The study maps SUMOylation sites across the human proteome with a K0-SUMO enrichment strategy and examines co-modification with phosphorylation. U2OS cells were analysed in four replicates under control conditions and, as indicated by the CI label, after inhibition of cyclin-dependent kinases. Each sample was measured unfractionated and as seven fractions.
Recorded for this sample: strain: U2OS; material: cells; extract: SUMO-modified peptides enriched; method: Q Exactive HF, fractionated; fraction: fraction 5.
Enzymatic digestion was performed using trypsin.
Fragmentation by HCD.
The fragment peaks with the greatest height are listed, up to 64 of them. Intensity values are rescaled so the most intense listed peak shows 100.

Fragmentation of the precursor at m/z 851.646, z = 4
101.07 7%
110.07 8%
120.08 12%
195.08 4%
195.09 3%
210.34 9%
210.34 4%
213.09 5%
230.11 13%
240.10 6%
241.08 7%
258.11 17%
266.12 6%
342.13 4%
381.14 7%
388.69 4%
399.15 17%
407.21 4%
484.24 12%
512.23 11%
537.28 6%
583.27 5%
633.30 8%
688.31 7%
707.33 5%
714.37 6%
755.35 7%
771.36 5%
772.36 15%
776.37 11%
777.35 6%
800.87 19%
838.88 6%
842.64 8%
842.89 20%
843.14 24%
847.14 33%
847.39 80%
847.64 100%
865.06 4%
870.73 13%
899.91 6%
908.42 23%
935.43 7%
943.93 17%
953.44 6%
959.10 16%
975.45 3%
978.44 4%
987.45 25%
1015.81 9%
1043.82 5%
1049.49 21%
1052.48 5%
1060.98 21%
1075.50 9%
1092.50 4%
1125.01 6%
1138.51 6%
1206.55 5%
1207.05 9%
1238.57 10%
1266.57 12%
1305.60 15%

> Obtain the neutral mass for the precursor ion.
3402.555 Da, calculated as (m/z − 1.00728) × 4.

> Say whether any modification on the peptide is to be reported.
No, none.

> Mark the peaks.
407.21 -> y3 +TMR | 714.37 -> y6 +GHL | 1075.50 -> y9 +MTE | 1238.57 -> y10 +Y | 688.31 -> y11(2+) +H | 772.36 -> y13(2+) +PA | 800.87 -> y14(2+) +G | 908.42 -> y16(2+) +NT | 943.93 -> y17(2+) +A | 987.45 -> y18(2+) +S | 1060.98 -> y19(2+) +F | 1125.01 -> y20(2+) +Q | 1206.55 -> y21(2+) +Y | 1305.60 -> y23(2+) +PT | 870.73 -> y23(3+) | 935.43 -> y25(3+) +GH | 959.10 -> y26(3+) +A | 1015.81 -> y28(3+) +GI | 1049.49 -> y29(3+) +T | 1092.50 -> y30(3+) +E | 258.11 -> b2 +QE | 899.91 -> y16-NH3(2+) | 978.44 -> y18-H2O(2+) | 1052.48 -> y19-NH3(2+) | 240.10 -> b2-H2O | 241.08 -> b2-NH3 | 342.13 -> b3-NH3 | 399.15 -> b4-NH3 | 512.23 -> b5-NH3 | 583.27 -> b6-NH3 | 776.37 -> b8-H2O | 777.35 -> b8-NH3 | 388.69 -> b8-H2O(2+) | 975.45 -> b10-NH3 | 1138.51 -> b11-NH3 | 1266.57 -> b12-NH3 | 633.30 -> b12-H2O(2+) | 707.33 -> b13-NH3(2+) | 842.89 -> b16-H2O(2+) | 101.07 -> a1 | 230.11 -> a2 | 847.14 -> precursor-H2O(4+) | 847.39 -> precursor-NH3(4+) | 195.09 -> internal GH | 266.12 -> internal AGH | 110.07 -> imm(H) | 120.08 -> imm(F) | 847.64 -> precursor-NH3(4+) M+1 | 1207.05 -> y21(2+) M+1

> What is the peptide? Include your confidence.
QETGIAGHPTYQFSANTGPAHYMTEGHLTMR
Reliability: very high, 99%
Lower-ranked matches: none found

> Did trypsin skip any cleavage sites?
None.

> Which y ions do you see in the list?
y3, y6, y9, y10, y11, y13, y14, y16, y17, y18, y19, y20, y21, y23, y25, y26, y28, y29 and y30.

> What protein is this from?
Dual specificity tyrosine-phosphorylation-regulated kinase 1A (DYRK1A, Q13627), residues 710 to 740.